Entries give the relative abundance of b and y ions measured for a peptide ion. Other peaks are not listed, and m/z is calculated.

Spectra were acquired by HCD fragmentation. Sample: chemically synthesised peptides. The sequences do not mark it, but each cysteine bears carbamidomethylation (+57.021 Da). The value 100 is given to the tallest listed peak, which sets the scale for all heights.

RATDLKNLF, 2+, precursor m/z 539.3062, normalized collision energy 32
m=850.4669 i=3 [y7] | m=799.4421 i=28 [b7] | m=749.4192 i=4 [y6] | m=685.3992 i=100 [b6] | m=634.3923 i=6 [y5]
m=557.3042 i=58 [b5] | m=521.3082 i=4 [y4] | m=456.7667 i=51 [b8²⁺] | m=444.2201 i=72 [b4] | m=400.2247 i=60 [b7²⁺]
m=343.2032 i=7 [b6²⁺] | m=279.1703 i=23 [y2] | m=166.0863 i=32 [y1]

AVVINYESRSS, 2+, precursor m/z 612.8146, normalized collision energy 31
m=1054.5164 i=32 [y9] | m=955.4479 i=63 [y8] | m=842.3639 i=100 [y7] | m=728.3210 i=37 [y6] | m=660.3715 i=1 [b6]
m=565.2576 i=26 [y5] | m=527.7618 i=2 [y9²⁺] | m=497.3082 i=1 [b5] | m=478.2276 i=3 [y8²⁺] | m=436.2150 i=26 [y4]
m=421.6856 i=1 [y7²⁺] | m=383.2653 i=5 [b4] | m=364.6641 i=1 [y6²⁺] | m=349.1830 i=4 [y3] | m=270.1812 i=81 [b3]
m=193.0819 i=3 [y2] | m=171.1128 i=88 [b2] | m=106.0499 i=2 [y1]

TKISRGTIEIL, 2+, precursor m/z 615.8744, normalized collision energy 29
m=1099.6470 i=11 [b10] | m=1001.5990 i=38 [y9] | m=986.5629 i=66 [b9] | m=888.5149 i=15 [y8] | m=857.5203 i=15 [b8]
m=801.4828 i=2 [y7] | m=744.4363 i=4 [b7] | m=586.3671 i=3 [b5] | m=565.3506 i=3 [y10²⁺] | m=550.3271 i=94 [b10²⁺]
m=493.7851 i=100 [b9²⁺] | m=429.2638 i=7 [b8²⁺] | m=374.2286 i=3 [y3] | m=372.7218 i=1 [b7²⁺] | m=343.2340 i=7 [b3]
m=245.1860 i=24 [y2] | m=230.1499 i=20 [b2] | m=132.1019 i=11 [y1]

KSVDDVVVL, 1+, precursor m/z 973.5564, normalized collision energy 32
m=842.4618 i=54 [b8] | m=743.3934 i=100 [b7] | m=644.3250 i=87 [b6] | m=545.2566 i=47 [b5] | m=430.2296 i=37 [b4]
m=315.2027 i=12 [b3] | m=216.1343 i=5 [b2] | m=132.1019 i=2 [y1]

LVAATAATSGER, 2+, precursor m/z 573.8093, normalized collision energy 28
m=1033.5272 i=3 [y11] | m=934.4589 i=100 [y10] | m=863.4218 i=35 [y9] | m=792.3846 i=53 [y8] | m=691.3369 i=41 [y7]
m=620.2998 i=39 [y6] | m=598.3559 i=1 [b7] | m=549.2627 i=21 [y5] | m=527.3188 i=4 [b6] | m=467.7331 i=2 [y10²⁺]
m=456.2816 i=5 [b5] | m=448.2150 i=10 [y4] | m=432.2145 i=1 [y9²⁺] | m=396.6960 i=4 [y8²⁺] | m=361.1830 i=5 [y3]
m=355.2340 i=10 [b4] | m=304.1616 i=1 [y2] | m=284.1969 i=37 [b3] | m=213.1598 i=61 [b2] | m=175.1190 i=7 [y1]

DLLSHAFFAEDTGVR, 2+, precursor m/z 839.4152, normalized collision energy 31
m=1449.7122 i=3 [y13] | m=1404.6431 i=2 [b13] | m=1336.6281 i=35 [y12] | m=1249.5961 i=30 [y11] | m=1246.5739 i=8 [b11]
m=1131.5470 i=2 [b10] | m=1112.5371 i=100 [y10] | m=1041.5000 i=92 [y9] | m=1002.5043 i=3 [b9] | m=931.4672 i=6 [b8]
m=894.4316 i=46 [y8] | m=784.3988 i=11 [b7] | m=781.9017 i=9 [y14²⁺] | m=747.3632 i=26 [y7] | m=725.3597 i=13 [y13²⁺]
m=676.3260 i=9 [y6] | m=668.8177 i=26 [y12²⁺] | m=637.3304 i=31 [b6] | m=625.3016 i=39 [y11²⁺] | m=566.2933 i=13 [b5]
m=547.2834 i=10 [y5] | m=432.2565 i=52 [y4] | m=429.2344 i=6 [b4] | m=342.2024 i=12 [b3] | m=331.2088 i=2 [y3]
m=229.1183 i=27 [b2] | m=175.1190 i=9 [y1]

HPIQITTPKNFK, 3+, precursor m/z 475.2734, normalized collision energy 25
m=1076.6099 i=4 [y9] | m=948.5513 i=7 [y8] | m=835.4672 i=15 [y7] | m=791.4410 i=5 [b7] | m=734.4196 i=17 [y6]
m=690.3933 i=6 [b6] | m=643.8770 i=100 [y11²⁺] | m=639.3537 i=5 [b11²⁺] | m=633.3719 i=50 [y5] | m=595.3506 i=12 [y10²⁺]
m=589.3456 i=16 [b5] | m=565.8195 i=2 [b10²⁺] | m=538.8086 i=8 [y9²⁺] | m=536.3191 i=4 [y4] | m=476.2616 i=25 [b4]
m=418.2372 i=4 [y7²⁺] | m=408.2242 i=6 [y3] | m=367.7134 i=7 [y6²⁺] | m=348.2030 i=2 [b3] | m=345.7003 i=14 [b6²⁺]
m=317.1896 i=27 [y5²⁺] | m=295.1765 i=2 [b5²⁺] | m=294.1812 i=2 [y2] | m=238.6344 i=6 [b4²⁺] | m=235.1190 i=14 [b2]
m=147.1128 i=6 [y1]

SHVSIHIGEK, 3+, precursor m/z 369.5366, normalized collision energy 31
m=783.4359 i=21 [y7] | m=696.4039 i=8 [y6] | m=661.3416 i=13 [b6] | m=583.3198 i=25 [y5] | m=524.2827 i=13 [b5]
m=480.7485 i=2 [b9²⁺] | m=446.2609 i=47 [y4] | m=441.7558 i=2 [y8²⁺] | m=416.2272 i=2 [b8²⁺] | m=411.1987 i=23 [b4]
m=392.2216 i=13 [y7²⁺] | m=348.7056 i=2 [y6²⁺] | m=333.1768 i=59 [y3] | m=331.1745 i=24 [b6²⁺] | m=324.1666 i=34 [b3]
m=292.1635 i=22 [y5²⁺] | m=276.1554 i=9 [y2] | m=225.0982 i=100 [b2] | m=167.0921 i=13 [y3²⁺] | m=147.1128 i=39 [y1]